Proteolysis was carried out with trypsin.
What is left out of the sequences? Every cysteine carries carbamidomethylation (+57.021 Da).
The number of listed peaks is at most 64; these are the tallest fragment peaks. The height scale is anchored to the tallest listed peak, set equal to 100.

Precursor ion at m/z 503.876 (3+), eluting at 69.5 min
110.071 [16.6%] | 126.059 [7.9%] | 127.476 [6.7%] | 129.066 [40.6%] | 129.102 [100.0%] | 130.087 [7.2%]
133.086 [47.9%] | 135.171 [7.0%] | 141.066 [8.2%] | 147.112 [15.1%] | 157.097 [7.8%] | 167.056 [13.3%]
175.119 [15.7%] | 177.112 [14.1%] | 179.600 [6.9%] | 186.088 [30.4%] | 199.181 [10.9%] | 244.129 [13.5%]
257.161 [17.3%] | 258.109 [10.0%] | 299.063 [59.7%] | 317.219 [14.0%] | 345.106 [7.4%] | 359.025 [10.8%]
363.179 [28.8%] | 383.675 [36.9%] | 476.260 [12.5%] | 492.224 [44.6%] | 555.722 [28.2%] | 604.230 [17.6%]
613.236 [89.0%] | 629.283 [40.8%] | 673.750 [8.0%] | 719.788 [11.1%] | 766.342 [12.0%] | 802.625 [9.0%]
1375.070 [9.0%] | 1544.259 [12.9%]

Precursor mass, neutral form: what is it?
First m/z − 1.00728, then × 3: 1508.606 Da.

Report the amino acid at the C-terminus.
Residue: arginine (R).

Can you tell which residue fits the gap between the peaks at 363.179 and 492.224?
The observed gap, 129.045, agrees with the residue mass of glutamate (E), 129.043.

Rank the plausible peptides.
{"AGGVDNDDHHEGMR": "confident"}

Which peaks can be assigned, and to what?
110.071 (immonium H); 129.066 (b2+); 129.102 (internal-GV-CO); 157.097 (internal-GV); 175.119 (y1+); 186.088 (b3+); 345.106 (internal-DND); 363.179 (y3+); 383.675 (y6++); 492.224 (y4+); 555.722 (y9++); 604.230 (y10-H2O++); 613.236 (y10++); 629.283 (y5+); 719.788 (y13++); 766.342 (y6+)